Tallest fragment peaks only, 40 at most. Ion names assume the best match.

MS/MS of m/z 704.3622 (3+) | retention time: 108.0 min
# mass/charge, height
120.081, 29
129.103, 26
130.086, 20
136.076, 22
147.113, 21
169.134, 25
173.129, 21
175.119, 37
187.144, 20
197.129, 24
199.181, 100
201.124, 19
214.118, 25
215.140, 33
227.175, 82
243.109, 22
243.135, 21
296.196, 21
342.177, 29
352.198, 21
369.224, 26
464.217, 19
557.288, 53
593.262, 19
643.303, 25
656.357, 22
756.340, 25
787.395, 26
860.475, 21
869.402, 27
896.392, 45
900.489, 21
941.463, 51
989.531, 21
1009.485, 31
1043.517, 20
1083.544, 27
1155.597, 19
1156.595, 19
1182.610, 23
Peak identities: 147.113 [y1], 860.475 [y8], 989.531 [y9], 227.175 [b2], 896.392 [b7], 1009.485 [b8], 129.103 [y1-H2O], 130.086 [y1-NH3], 201.124 [y2-NH3], 656.357 [y12-H2O++], 199.181 [a2]
Possible peptides:
1. ILC(cam)EHENILEGTIEELAK (strong, 90%)
Chemical formula: C91H151N23O32S; Calculated mass: 2110.0616 Da; Mass error: +1.5 ppm; Share of listed intensity explained: 35%; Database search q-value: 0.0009; Stretches of unproven order: C3-N7, G11-A17

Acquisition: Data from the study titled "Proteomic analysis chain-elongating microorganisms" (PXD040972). Conditions of this sample: organism: Clostridium kluyveri-dominated enrichment culture; material: cell pellet; medium: mineral medium. Proteins were cut into peptides with trypsin. Run on Q Exactive, fragmented with HCD.